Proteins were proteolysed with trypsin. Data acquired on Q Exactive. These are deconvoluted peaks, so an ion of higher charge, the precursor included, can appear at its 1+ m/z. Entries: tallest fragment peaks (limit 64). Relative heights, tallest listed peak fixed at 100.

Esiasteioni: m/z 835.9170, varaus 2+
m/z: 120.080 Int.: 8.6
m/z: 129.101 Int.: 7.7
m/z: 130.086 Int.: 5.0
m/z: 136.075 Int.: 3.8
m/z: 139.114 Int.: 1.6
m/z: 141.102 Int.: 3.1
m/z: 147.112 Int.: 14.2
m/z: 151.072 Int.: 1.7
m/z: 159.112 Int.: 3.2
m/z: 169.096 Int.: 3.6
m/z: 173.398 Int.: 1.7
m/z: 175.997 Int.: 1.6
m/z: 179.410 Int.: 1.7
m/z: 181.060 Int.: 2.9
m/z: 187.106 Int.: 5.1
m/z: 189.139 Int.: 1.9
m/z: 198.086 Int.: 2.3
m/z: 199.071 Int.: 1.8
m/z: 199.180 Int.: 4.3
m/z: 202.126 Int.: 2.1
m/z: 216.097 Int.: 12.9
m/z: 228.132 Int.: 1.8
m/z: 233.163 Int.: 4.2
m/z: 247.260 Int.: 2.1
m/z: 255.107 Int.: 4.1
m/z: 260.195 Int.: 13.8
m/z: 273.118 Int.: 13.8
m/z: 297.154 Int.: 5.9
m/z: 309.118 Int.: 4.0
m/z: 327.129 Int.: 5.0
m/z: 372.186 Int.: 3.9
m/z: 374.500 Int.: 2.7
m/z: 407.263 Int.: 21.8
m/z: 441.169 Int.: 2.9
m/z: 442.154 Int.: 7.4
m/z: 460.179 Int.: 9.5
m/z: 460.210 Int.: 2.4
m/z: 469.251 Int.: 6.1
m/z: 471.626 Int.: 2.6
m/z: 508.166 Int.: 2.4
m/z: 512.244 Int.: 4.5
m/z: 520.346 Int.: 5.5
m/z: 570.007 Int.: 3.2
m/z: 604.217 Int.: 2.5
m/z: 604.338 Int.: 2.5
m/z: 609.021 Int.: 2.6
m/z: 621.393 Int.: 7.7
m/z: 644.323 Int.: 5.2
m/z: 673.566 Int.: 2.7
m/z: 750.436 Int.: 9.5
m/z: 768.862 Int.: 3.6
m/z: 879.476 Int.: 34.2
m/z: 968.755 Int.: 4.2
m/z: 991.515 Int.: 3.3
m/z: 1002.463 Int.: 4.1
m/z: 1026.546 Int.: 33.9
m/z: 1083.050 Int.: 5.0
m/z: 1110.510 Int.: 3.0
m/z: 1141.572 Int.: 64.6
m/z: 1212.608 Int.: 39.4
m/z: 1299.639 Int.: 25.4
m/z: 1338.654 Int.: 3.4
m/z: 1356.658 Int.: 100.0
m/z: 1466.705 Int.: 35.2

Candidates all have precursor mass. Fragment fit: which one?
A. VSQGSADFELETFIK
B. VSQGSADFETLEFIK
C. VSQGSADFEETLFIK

The answer is VSQGSADFEETLFIK, option C. In terms of matched b and y ions, the counts are 12 for A, 12 for B and 14 for C.

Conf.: secure, 99%
Identified fragments: 147.112 y1, 260.195 y2, 407.263 y3, 520.346 y4, 621.393 y5, 750.436 y6, 879.476 y7, 1026.546 y8, 1141.572 y9, 1212.608 y10, 1299.639 y11, 1356.658 y12, 187.106 b2, 372.186 b4, 129.101 y1-H2O, 130.086 y1-NH3, 1338.654 y12-H2O, 1466.705 y13-H2O, 169.096 b2-H2O, 297.154 b3-H2O, 512.244 b6-H2O, 159.112 a2, 198.086 SQ-H2O internal, 216.097 SQ internal, 255.107 SQG-H2O internal, 273.118 SQG internal, 120.080 immonium F